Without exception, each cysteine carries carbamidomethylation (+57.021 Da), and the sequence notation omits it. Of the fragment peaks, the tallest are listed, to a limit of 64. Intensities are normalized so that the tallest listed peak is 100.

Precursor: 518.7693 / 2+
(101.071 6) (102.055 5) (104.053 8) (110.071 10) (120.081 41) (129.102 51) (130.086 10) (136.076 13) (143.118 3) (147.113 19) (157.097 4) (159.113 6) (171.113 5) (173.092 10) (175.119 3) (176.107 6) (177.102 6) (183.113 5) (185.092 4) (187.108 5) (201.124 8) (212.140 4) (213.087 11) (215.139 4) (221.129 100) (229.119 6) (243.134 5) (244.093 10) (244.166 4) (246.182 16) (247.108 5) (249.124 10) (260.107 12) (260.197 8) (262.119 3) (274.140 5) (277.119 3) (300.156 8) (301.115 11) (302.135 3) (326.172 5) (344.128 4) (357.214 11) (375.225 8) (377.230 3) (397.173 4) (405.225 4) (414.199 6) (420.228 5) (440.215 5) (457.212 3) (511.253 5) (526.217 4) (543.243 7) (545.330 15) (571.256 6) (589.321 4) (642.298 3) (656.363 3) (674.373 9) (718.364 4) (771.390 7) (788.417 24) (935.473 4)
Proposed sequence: TFNEGLEVK
Reliability: 99%
Mods: none | Molecular formula: C46H73N11O16 | Monoisotopic mass: 1035.5237 Da | Intensity explained: 65% | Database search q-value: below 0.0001 | Species: Fusobacterium nucleatum | Observed mass: 1035.524 Da | Residues whose order the peaks leave open: T1-F2, G5-L6
Peak labels: 102.06 -> Imm-E, 120.08 -> Imm-F, 129.10 -> y1-H2O, 130.09 -> y1-NH3, 143.12 -> int GL-CO, 147.11 -> y1, 171.11 -> int GL, 201.12 -> int EV-CO, 215.14 -> int LE-CO, 221.13 -> a2, 229.12 -> int EV, 243.13 -> int LE, 244.09 -> int NE, 246.18 -> y2, 249.12 -> b2, 262.12 -> int FN, 300.16 -> int EGL, 301.12 -> int NEG, 357.21 -> y3-H2O, 375.23 -> y3, 414.20 -> int NEGL, 545.33 -> y5, 656.36 -> y6-H2O, 674.37 -> y6, 771.39 -> y7-NH3, 788.42 -> y7

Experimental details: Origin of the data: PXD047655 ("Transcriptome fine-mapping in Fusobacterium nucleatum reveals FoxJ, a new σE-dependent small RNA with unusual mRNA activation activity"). Sample: Fusobacterium nucleatum subsp. nucleatum ATCC 23726. Sample details: strain: ATCC 23726; material: cells; genome: NZ_CP028109.1. Digestion of the proteins employed trypsin. Spectra from Orbitrap Fusion, fragmentation method HCD.